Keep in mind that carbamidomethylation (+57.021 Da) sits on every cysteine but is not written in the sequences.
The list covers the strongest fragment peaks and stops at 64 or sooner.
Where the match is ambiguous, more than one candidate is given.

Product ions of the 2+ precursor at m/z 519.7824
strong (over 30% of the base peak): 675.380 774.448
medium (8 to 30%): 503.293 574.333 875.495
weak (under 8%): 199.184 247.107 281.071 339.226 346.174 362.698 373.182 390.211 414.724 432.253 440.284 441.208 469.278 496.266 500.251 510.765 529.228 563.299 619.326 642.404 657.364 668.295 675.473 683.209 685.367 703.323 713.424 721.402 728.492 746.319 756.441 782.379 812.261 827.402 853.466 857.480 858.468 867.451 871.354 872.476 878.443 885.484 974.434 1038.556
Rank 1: YTVTAINTR
Probability: 99%
Mods: none
Molecular formula: C45H75N13O15
Backbone bonds with an ion: 6 of 8
Taxon: Phytophthora nicotianae
Observed mass: 1037.550 Da
Order taken from the database: N7-R9
Fragment ions: 247.107 -> b2-H2O | 346.174 -> b3-H2O | 373.182 -> y3-NH3 | 390.211 -> y3 | 503.293 -> y4 | 574.333 -> y5 | 657.364 -> y6-H2O | 675.380 -> y6 | 756.441 -> y7-H2O | 774.448 -> y7 | 857.480 -> y8-H2O | 858.468 -> y8-NH3 | 875.495 -> y8 | 1038.556 -> precursor

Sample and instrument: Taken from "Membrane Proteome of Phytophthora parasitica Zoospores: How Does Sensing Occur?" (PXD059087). Sample from Phytophthora nicotianae. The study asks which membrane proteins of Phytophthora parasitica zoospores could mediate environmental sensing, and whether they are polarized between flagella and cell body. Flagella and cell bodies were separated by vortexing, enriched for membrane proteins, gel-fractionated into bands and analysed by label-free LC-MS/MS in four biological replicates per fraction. Conditions of this sample: material: zoospore cell body membrane fraction; time: zoospore stage; medium: V8 liquid medium, then 2% water agar for 7 days, zoospores released in water; extract: membrane-enriched (Mem-PER), SDS-PAGE gel band in-gel tryptic digest. Enzyme: trypsin. Run on timsTOF Pro.